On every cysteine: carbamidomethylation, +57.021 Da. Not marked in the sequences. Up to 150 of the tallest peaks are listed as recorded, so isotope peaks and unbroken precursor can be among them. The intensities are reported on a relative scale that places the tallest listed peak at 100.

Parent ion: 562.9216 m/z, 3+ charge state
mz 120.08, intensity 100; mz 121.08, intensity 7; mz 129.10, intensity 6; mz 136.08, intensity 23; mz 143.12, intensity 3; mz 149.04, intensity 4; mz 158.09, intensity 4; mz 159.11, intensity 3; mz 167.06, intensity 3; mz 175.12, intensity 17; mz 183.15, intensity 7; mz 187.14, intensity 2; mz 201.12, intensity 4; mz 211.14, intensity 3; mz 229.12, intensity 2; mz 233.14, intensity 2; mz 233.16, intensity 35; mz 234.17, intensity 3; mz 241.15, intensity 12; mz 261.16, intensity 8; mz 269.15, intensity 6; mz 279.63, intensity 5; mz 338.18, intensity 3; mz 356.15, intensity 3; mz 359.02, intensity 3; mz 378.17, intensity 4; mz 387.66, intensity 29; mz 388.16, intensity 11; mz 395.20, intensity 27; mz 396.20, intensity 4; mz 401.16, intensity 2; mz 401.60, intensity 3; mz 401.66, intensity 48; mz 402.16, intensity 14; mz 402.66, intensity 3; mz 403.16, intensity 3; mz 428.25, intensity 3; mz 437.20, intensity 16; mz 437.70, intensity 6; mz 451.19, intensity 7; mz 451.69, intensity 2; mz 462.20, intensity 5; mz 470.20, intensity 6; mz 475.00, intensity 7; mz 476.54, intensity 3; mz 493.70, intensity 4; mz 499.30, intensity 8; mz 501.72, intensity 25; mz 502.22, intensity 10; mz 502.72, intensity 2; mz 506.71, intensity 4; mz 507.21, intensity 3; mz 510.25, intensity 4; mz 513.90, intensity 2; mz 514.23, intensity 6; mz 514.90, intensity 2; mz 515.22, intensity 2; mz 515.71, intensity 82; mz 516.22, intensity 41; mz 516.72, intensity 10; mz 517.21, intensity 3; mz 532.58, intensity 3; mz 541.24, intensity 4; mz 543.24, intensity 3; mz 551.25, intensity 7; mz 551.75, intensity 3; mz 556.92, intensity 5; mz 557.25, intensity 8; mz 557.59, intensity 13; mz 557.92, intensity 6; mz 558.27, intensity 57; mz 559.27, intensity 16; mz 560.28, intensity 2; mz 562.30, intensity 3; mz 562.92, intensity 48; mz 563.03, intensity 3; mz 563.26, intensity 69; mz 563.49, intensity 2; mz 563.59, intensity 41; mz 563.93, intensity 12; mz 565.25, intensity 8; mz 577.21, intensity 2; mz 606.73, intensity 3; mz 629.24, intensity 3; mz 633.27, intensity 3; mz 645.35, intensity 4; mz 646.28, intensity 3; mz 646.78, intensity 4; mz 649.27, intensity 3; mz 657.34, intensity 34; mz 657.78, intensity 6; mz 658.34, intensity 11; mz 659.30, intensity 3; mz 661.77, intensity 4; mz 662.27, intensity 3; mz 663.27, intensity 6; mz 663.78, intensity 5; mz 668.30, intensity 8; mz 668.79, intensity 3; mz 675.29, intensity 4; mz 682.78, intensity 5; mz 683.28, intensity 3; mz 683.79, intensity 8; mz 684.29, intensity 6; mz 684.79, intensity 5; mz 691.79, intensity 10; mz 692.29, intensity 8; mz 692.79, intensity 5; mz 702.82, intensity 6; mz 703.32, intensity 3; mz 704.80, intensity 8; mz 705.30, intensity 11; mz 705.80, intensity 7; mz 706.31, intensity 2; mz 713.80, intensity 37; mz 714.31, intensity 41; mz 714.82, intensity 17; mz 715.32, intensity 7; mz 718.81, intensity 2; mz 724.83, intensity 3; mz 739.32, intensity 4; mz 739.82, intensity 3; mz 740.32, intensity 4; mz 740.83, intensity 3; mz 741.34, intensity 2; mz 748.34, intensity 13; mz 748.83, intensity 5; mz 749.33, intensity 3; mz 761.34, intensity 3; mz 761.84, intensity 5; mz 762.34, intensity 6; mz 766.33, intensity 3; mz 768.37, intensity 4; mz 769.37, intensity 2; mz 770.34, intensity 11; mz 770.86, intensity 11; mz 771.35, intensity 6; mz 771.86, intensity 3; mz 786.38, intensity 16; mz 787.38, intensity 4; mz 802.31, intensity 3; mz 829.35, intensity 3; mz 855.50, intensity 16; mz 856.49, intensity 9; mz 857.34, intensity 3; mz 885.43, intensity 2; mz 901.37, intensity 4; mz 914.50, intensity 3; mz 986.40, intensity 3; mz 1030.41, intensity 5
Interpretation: FLTLCEVEVYGYR and a calcium ion in place of two protons (+37.947 Da), position not fixed by the fragments
Match probability: 90%
From protein: Fucose binding lectin (B5AXH0) | Taxon: Dicentrarchus labrax | Measured neutral mass: 1685.743 Da
Annotated peaks: 175.12: y1, 338.18: y2, 395.20: y3, 558.27: y4, 279.63: y4²⁺, 657.34: y5, 786.38: y6, 885.43: y7, 606.73: y9²⁺, 663.27: y10²⁺, 713.80: y11²⁺, 770.34: y12²⁺, 513.90: y12³⁺, 261.16: b2, 802.31: b6, 901.37: b7, 1030.41: b8, 158.09: y1-NH3, 378.17: y3-NH3, 541.24: y4-NH3, 768.37: y6-H2O, 704.80: y11-H2O²⁺, 705.30: y11-NH3²⁺, 761.34: y12-H2O²⁺, 761.84: y12-NH3²⁺, 233.16: a2, 556.92: prec-H2O³⁺, 557.25: prec-NH3³⁺, 562.92: prec³⁺, 201.12: internal VE-CO, 229.12: internal VE, 120.08: imm(F), 136.08: imm(Y), 121.08: imm(F) M+1, 234.17: a2 M+1, 396.20: y3 M+1, 557.59: prec-NH3³⁺ M+1, 557.92: prec-NH3³⁺ M+2, 559.27: y4 M+1, 560.28: y4 M+2, 563.26: prec³⁺ M+1, 563.59: prec³⁺ M+2, 563.93: prec³⁺ M+3, 658.34: y5 M+1, 663.78: y10²⁺ M+1, 705.80: y11-NH3²⁺ M+1, 706.31: y11-NH3²⁺ M+2, 762.34: y12-NH3²⁺ M+1, 769.37: y6-H2O M+1

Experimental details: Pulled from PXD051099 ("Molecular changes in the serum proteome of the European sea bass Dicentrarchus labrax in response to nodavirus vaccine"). Species sampled: Dicentrarchus labrax. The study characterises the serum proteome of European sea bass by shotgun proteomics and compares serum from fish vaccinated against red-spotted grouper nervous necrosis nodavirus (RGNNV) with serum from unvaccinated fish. Sample details: material: blood serum. The protease here was trypsin. Acquisition was done on Orbitrap Exploris 480.